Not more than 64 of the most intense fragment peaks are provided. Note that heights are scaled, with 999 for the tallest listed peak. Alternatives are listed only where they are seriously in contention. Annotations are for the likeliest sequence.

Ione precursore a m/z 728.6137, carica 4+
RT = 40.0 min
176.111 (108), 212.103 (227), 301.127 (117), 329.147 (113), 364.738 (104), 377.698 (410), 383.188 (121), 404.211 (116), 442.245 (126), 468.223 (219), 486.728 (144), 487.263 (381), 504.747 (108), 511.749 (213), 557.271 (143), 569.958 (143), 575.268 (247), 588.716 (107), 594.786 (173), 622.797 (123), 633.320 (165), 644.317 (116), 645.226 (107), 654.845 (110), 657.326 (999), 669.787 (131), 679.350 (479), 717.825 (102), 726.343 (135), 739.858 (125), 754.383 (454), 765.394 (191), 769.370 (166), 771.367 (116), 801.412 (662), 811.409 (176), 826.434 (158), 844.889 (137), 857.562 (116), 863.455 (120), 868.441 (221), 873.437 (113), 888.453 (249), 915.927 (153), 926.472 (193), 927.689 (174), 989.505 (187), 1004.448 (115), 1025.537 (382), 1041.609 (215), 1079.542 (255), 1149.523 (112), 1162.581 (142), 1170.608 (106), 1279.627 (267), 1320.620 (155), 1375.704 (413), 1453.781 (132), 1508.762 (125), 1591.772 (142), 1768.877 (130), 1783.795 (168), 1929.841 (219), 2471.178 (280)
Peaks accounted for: 487.263 (y_5), 657.326 (y_7 +P(ox)G), 754.383 (y_8 +P), 377.698 (y_8^2), 811.409 (y_9 +G), 511.749 (y_11^2 +PN), 1079.542 (y_12 +G), 1320.620 (y_15 +GPS), 769.370 (b_8), 868.441 (b_9 +V), 1591.772 (b_18), 873.437 (b_20^2 +GP), 1149.523 (y_13-17), 575.268 (y_13-17^2), 1162.581 (b_13-18), 1375.704 (b_15-17)
Candidate: GP(ox)KGENGIVGPTGP(ox)VGAAGPSGPNGPP(ox)GPAGSR - 20%; alternatively GP(ox)KGENGIVGPTGPVGAAGP(ox)SGPNGPP(ox)GPAGSR - 15%
These differ only in where the modification sits.

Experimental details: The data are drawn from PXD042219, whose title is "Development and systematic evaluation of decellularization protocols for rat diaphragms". The sample originates from Rattus norvegicus. Cleaved with trypsin. Measurements were performed with impact II as the instrument.